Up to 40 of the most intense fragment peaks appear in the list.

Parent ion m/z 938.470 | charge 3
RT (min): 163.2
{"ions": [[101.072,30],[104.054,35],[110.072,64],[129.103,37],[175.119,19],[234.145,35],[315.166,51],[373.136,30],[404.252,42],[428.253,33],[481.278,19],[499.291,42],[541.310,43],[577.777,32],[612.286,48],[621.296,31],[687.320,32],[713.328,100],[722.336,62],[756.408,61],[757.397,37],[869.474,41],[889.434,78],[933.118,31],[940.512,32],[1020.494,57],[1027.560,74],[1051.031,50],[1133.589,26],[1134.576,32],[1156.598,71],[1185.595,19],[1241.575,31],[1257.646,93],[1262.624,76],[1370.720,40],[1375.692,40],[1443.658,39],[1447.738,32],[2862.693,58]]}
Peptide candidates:
1. PSVYHEPSSIGSMALTESALSQHGLSK 0.99
Modifications: none | Molecular formula: C121H193N33O42S | Theoretical neutral mass: 2812.3702 Da | Bond coverage: 13 of 26 | Order not fixed by the main ion series: P1-E6, P7-G11, M13-A14, S21-Q22, G24-L25, S26-K27
Peak labels: 101.072 (Imm-Q), 104.054 (Imm-M), 110.072 (Imm-H), 129.103 (y1-H2O), 234.145 (y2), 404.252 (y4), 541.310 (y5), 577.777 (b11^2), 612.286 (b12-H2O^2), 621.296 (b12^2), 713.328 (b6), 722.336 (b14^2), 756.408 (y7), 869.474 (y8), 940.512 (y9), 1020.494 (b20-H2O^2), 1027.560 (y10), 1051.031 (y21^2), 1156.598 (y11), 1241.575 (b12), 1257.646 (y12), 1370.720 (y13), 1443.658 (b14)

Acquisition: The sample comes from Homo sapiens. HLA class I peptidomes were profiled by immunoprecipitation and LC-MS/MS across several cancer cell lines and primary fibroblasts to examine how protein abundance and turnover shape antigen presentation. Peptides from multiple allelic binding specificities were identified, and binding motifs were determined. Recorded for this sample: material: cells; extract: HLA class I bound peptides (immunoprecipitation); fraction: SCX fraction 3. The technique used to fragment the peptides was HCD.